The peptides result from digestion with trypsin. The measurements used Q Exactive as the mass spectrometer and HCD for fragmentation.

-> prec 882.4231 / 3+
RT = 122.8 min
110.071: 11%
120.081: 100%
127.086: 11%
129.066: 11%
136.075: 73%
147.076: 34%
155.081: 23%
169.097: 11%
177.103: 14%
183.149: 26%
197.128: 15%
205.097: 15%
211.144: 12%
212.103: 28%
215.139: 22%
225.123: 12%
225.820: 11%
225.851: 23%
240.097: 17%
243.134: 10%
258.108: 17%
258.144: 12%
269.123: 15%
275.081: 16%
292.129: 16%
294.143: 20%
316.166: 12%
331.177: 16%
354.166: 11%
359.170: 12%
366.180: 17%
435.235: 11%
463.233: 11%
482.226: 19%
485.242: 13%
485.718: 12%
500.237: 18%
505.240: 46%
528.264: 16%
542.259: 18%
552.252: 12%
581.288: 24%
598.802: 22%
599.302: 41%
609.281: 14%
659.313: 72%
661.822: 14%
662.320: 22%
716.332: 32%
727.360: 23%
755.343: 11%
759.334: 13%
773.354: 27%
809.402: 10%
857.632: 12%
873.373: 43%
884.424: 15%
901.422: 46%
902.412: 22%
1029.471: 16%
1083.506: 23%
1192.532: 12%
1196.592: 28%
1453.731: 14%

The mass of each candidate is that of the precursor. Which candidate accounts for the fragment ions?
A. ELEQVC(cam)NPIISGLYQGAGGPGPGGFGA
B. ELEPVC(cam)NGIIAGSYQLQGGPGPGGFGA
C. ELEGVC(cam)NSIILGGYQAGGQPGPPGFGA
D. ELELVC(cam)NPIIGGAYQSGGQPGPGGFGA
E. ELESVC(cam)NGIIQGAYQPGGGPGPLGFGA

Best fit: A

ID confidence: 99%
Matched peaks: 120.08 -> Imm-F, 127.09 -> GP-CO internal, 129.07 -> y2-H2O, 136.08 -> Imm-Y, 147.08 -> y2, 155.08 -> GP internal, 177.10 -> GF-CO internal, 183.15 -> PI-CO internal, 205.10 -> GF internal, 211.14 -> PI internal, 212.10 -> NP internal, 215.14 -> a2, 225.12 -> b2-H2O, 240.10 -> EQ-H2O internal, 243.13 -> b2, 258.11 -> EQ internal, 258.14 -> ISG internal, 269.12 -> GGPG internal, 275.08 -> C(cam)N internal, 292.13 -> YQ internal, 294.14 -> y3, 354.17 -> b3-H2O, 359.17 -> PGGF internal, 482.23 -> b4-H2O, 500.24 -> b4, 505.24 -> y6, 581.29 -> b5-H2O, 599.30 -> b5, 659.31 -> y8, 716.33 -> y9, 759.33 -> b6, 773.35 -> y10, 873.37 -> b7, 901.42 -> y12, 1029.47 -> y13, 1083.51 -> b9, 1192.53 -> y14, 1196.59 -> b10, 1453.73 -> b13